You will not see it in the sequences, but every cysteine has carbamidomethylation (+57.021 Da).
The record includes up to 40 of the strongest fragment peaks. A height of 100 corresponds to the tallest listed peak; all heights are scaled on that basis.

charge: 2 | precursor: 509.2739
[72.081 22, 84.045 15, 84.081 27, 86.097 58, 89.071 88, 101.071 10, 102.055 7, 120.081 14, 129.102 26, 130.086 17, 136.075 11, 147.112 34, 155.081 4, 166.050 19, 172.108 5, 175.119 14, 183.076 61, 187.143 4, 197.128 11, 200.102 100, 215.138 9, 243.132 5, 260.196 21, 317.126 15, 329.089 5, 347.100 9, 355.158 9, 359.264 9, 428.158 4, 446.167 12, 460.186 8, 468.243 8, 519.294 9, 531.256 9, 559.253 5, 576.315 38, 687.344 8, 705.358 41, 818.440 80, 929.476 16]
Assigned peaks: 72.081 Imm-V, 84.045 Imm-E-H2O, 84.081 Imm-K-NH3, 86.097 Imm-L/I, 101.071 Imm-Q, 102.055 Imm-E, 129.102 y1-H2O+, 130.086 y1-NH3+, 147.112 y1+, 172.108 a2+, 183.076 b2-NH3+, 200.102 b2+, 215.138 LE-CO internal, 243.132 LE internal, 260.196 y2+, 317.126 GCV internal, 329.089 EGC-H2O internal, 347.100 EGC internal, 359.264 y3+, 446.167 EGCV internal, 460.186 LEGC internal, 519.294 y4+, 576.315 y5+, 687.344 y6-H2O+, 705.358 y6+, 818.440 y7+, 929.476 y8-NH3+
Best candidate: AQLEGCVIK [0.99]
Mass error: +0.8 ppm
Organism: Xenopus tropicalis
Observed mass: 1016.533 Da
Residues whose order the peaks leave open: A1-Q2

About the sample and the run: Origin (species): Xenopus tropicalis. Sample conditions: material: whole embryo lysate, soluble fraction; genotype: wild type; treatment: uninjected control; time: stage 10. Mass spectrometer used: LTQ Orbitrap Elite.